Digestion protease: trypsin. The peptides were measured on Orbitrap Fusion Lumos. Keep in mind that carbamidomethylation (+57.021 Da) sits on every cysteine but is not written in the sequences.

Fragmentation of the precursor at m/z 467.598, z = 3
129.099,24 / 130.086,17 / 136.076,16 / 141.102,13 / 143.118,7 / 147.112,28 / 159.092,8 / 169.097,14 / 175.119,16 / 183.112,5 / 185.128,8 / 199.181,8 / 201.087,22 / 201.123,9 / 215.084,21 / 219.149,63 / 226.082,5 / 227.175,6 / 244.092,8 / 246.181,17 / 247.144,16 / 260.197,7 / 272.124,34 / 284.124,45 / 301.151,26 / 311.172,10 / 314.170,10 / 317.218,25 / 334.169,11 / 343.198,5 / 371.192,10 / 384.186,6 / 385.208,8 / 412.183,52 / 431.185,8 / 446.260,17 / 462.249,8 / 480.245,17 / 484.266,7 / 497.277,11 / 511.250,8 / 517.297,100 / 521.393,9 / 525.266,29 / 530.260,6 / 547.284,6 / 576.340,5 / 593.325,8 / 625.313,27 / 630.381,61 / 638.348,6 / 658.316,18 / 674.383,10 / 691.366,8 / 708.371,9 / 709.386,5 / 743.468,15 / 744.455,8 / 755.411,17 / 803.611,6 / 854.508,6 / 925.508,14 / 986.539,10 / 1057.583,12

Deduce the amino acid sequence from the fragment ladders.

With a charge of 3+, the precursor at m/z 467.598 amounts to 1399.772 Da as a neutral molecule.

Beginning at water plus a proton (19.018), read the y ions from the C-terminus:
y1 147.112: +128.094 = K
y2 246.181: +99.069 = V
y3 317.218: +71.037 = A
y4 446.260: +129.042 = E
y5 517.297: +71.037 = A
y6 630.381: +113.084 = L/I
y7 743.468: +113.087 = L/I
y? 1057.583: +314.115 = a stretch that the mass alone does not identify
Last y -> MH+ (whole peptide): 343.20 = a stretch that the mass alone does not identify

The b ions, taken from the N-terminus, build up from a proton (1.007):
b2 247.144: +246.137 = a gap, perhaps F + V
b? 530.260: +283.116 = a gap, perhaps P + W
b? 658.316: +128.056 = Q

Joining the ladders at b 247.144 and y 1057.583: 97.06 = P
Joining the ladders at b 530.260 and y 1057.583: 186.06 = a gap, perhaps A + D, or E + G

Sequence with mass gaps: <gap 246.137>P<gap 186.06>QLLAEAVK. Any L could be I.

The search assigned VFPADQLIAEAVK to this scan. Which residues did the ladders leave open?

The gap of 246.137 is VF, calculated 246.137.
The gap of 186.06 is AD, calculated 186.064.
Total: 1399.771 Da calculated, 1399.772 Da from the precursor.

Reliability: near certain
Fragment annotation: 147.112 -> y1, 246.181 -> y2, 317.218 -> y3, 446.260 -> y4, 517.297 -> y5, 630.381 -> y6, 743.468 -> y7, 1057.583 -> y10, 247.144 -> b2, 530.260 -> b5, 658.316 -> b6, 130.086 -> y1-NH3, 219.149 -> a2, 272.124 -> int. AEA, 284.124 -> int. PAD, 314.170 -> int. IAE, 371.192 -> int. AEAV, 385.208 -> int. IAEA, 412.183 -> int. PADQ, 525.266 -> int. PADQL, 638.348 -> int. PADQLI